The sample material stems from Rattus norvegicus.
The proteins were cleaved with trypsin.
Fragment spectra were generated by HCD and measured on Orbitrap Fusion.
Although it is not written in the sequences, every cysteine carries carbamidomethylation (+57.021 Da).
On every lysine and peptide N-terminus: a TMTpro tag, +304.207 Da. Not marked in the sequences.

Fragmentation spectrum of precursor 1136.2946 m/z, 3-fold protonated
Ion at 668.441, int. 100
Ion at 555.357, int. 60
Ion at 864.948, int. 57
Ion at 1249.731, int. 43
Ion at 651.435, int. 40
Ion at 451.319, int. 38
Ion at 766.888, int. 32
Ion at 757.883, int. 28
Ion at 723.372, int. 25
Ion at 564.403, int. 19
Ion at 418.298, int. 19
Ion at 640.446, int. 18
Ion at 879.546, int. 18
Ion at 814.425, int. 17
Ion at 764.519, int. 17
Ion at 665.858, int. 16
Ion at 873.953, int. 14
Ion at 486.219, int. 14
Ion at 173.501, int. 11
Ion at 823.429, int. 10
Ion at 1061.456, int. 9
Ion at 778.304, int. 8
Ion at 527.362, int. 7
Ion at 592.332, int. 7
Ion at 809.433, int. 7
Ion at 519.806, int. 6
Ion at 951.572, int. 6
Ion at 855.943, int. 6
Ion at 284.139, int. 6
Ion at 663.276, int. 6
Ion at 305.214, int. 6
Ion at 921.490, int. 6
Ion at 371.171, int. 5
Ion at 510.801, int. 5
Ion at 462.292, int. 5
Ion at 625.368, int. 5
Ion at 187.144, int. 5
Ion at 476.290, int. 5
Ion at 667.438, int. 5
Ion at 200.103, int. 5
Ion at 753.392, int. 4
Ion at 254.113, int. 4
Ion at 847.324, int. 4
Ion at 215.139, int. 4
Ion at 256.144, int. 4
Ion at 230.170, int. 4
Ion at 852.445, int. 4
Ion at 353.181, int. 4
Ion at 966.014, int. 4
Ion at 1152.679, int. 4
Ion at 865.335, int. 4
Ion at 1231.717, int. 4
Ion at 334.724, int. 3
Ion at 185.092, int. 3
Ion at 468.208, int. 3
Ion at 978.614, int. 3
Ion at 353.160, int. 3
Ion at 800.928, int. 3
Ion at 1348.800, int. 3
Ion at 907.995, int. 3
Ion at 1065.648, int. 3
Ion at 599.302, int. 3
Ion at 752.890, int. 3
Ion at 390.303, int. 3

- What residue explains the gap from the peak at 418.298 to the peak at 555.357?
  gap=137.059; residue=histidine (H); residue mass=137.059

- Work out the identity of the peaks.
  * 451.32 = y(1)
* 564.40 = y(2)
* 651.44 = y(3)
* 764.52 = y(4)
* 879.55 = y(5)
* 978.61 = y(6)
* 1065.65 = y(7)
* 1152.68 = y(8)
* 1249.73 = y(9)
* 625.37 = y(9)++
* 1348.80 = y(10)
* 418.30 = b(1)
* 555.36 = b(2)
* 668.44 = b(3)
* 334.72 = b(3)++
* 951.57 = b(5)
* 476.29 = b(5)++
* 519.81 = b(6)++
* 665.86 = b(8)++
* 723.37 = b(9)++
* 766.89 = b(10)++
* 823.43 = b(11)++
* 873.95 = b(12)++
* 966.01 = b(14)++
* 1231.72 = y(9)-H2O
* 510.80 = b(6)-H2O++
* 592.33 = b(7)-H2O++
* 757.88 = b(10)-H2O++
* 814.43 = b(11)-H2O++
* 864.95 = b(12)-H2O++
* 921.49 = b(13)-H2O++
* 390.30 = a(1)
* 527.36 = a(2)
* 640.45 = a(3)
* 185.09 = int PS
* 187.14 = int LT-CO
* 200.10 = int AQ
* 215.14 = int LT
* 256.14 = int PW-CO
* 284.14 = int PW
* 353.16 = int PWS-H2O
* 371.17 = int PWS
* 486.22 = int PSSVD
* 599.30 = int PSSVDI
* 663.28 = int PWSYE
* 778.30 = int PWSYED
* 305.21 = intact tag

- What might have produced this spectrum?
  LHIPWSYEDSLTIAQVPSSVDISLK
Probability correct: 0.99
Not ruled out: n/a

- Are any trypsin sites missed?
  No.